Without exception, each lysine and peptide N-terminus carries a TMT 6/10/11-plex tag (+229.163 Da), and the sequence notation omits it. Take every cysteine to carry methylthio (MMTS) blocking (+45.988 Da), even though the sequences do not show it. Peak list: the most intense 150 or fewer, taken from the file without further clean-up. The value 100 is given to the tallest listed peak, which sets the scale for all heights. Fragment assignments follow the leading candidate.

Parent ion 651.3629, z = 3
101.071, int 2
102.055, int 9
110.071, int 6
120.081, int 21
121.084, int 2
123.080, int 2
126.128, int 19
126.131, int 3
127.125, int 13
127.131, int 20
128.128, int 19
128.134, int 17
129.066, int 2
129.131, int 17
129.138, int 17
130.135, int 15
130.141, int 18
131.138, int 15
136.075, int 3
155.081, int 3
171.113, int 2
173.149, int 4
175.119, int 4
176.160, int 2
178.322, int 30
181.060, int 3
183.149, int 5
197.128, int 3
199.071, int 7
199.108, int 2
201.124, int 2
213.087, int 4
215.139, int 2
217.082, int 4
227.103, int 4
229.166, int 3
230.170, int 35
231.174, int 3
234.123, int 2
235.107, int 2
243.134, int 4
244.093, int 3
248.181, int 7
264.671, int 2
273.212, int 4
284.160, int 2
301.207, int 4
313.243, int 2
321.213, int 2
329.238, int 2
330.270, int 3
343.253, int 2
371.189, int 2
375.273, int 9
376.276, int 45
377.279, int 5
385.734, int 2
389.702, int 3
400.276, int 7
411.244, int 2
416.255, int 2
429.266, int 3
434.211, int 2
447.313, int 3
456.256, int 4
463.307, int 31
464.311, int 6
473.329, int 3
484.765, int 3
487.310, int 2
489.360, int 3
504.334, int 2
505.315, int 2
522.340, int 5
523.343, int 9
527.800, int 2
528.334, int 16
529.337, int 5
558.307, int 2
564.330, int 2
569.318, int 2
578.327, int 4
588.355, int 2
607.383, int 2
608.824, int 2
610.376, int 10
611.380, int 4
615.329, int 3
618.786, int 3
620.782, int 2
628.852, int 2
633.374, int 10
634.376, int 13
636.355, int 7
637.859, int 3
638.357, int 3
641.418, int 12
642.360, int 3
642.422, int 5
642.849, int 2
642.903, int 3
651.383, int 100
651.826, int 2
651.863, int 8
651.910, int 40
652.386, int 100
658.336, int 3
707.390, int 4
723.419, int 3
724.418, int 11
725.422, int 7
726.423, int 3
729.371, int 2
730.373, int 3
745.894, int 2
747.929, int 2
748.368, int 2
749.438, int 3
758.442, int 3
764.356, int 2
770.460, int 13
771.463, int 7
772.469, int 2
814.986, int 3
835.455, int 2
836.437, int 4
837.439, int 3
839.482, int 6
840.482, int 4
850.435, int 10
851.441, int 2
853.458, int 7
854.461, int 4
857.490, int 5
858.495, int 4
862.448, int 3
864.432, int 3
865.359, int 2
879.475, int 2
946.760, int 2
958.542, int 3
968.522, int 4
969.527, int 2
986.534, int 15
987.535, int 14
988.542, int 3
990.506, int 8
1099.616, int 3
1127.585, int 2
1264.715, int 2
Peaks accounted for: 101.071 (imm Q) | 102.055 (imm E) | 120.081 (imm F) | 121.084 (imm F 13C) | 126.128 (reporter) | 126.131 (reporter) | 127.125 (reporter) | 127.131 (reporter) | 128.128 (reporter) | 128.134 (reporter) | 129.131 (reporter) | 129.138 (reporter) | 130.135 (reporter) | 130.141 (reporter) | 131.138 (reporter) | 230.170 (tag ion) | 231.174 (tag ion 13C) | 273.212 (a1) | 301.207 (b1) | 371.189 (internal QLE) | 376.276 (y1) | 377.279 (y1 13C) | 400.276 (b2) | 463.307 (y2) | 464.311 (y2 13C) | 528.334 (b3) | 529.337 (b3 13C) | 610.376 (y3) | 611.380 (y3 13C) | 641.418 (b4) | 642.422 (b4 13C) | 707.390 (y4-NH3) | 724.418 (y4) | 725.422 (y4 13C) | 726.423 (y4 13C2) | 770.460 (b5) | 771.463 (b5 13C) | 772.469 (b5 13C2) | 835.455 (y5-H2O) | 836.437 (y5-NH3) | 837.439 (y5-NH3 13C) | 839.482 (b6-H2O) | 840.482 (b6-H2O 13C) | 853.458 (y5) | 854.461 (y5 13C) | 857.490 (b6) | 858.495 (b6 13C) | 958.542 (a7) | 968.522 (b7-H2O) | 969.527 (b7-H2O 13C) | 986.534 (b7) | 987.535 (b7 13C) | 988.542 (b7 13C2) | 1099.616 (b8)
Leading candidate: AVQLESELENFSK 99%
Modified residues: only the fixed ones
Elemental formula: C81[13C]8H144N18[15N]2O28
Monoisotopic mass: 1951.0668 Da
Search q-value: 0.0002
Source protein: Mitofusin-1 (Mfn1, Q811U4)
Residues: 719-731
Protein's organism: Mus musculus
Measured neutral mass: 1951.067 Da
Order not shown by the fragments: none

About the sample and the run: The sample was taken from Mus musculus. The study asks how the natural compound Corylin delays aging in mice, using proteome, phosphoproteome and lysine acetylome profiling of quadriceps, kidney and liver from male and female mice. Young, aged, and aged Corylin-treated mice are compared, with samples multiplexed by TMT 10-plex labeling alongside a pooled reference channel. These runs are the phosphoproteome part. Conditions of this sample: strain: C57BL/6J; material: quadriceps muscle; extract: TiO2 phosphopeptide enrichment (acetyl-lysine flow-through); sex: male; mixed groups: young, aged, aged + Corylin, pooled reference. Protease: trypsin. Note that the instrument was Orbitrap Fusion Lumos.